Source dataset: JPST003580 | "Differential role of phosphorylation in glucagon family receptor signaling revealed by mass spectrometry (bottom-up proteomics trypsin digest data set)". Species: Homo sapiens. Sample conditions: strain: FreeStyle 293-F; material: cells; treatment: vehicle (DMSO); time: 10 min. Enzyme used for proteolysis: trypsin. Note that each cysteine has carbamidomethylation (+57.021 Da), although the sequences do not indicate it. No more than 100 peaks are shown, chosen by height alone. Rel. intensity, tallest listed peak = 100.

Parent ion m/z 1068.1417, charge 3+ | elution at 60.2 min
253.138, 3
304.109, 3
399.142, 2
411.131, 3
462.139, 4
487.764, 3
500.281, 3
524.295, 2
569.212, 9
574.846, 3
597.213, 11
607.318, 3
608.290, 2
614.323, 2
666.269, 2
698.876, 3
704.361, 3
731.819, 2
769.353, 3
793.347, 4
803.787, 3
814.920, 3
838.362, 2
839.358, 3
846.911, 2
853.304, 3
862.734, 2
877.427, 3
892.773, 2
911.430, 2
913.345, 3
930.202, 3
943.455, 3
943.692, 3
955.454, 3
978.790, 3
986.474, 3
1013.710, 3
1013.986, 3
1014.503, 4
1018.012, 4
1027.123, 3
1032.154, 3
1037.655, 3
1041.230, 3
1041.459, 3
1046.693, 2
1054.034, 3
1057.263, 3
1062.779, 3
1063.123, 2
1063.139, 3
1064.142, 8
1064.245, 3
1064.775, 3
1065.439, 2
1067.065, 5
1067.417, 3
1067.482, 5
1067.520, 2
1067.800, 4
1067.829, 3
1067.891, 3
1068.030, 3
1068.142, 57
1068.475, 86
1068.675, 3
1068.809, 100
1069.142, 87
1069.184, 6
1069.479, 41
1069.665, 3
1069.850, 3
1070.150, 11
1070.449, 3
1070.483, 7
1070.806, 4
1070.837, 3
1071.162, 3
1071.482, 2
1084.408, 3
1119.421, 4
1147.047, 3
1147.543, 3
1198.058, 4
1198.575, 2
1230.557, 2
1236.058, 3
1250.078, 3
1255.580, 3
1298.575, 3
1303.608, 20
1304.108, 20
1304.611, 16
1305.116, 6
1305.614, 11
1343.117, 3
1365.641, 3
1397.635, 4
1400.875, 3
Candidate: YSCWPDTPANTTANISCPWYLPWHHK 0.60; alternatively other 0.40
Annotated peaks: p^3 iso2 (1068.809); p^3 iso3 (1069.142); p^3 iso1 (1068.475); p^3 (1068.142); y22^2 iso1 (1304.108); y22^2 (1303.608); y22^2 iso2 (1304.611); b4 (597.213); a4 (569.212); y22^2 iso3 (1305.116); b3 (411.131); y19^2 (1147.047); y5 (704.361); y19^2 iso1 (1147.543); y15^2 (955.454)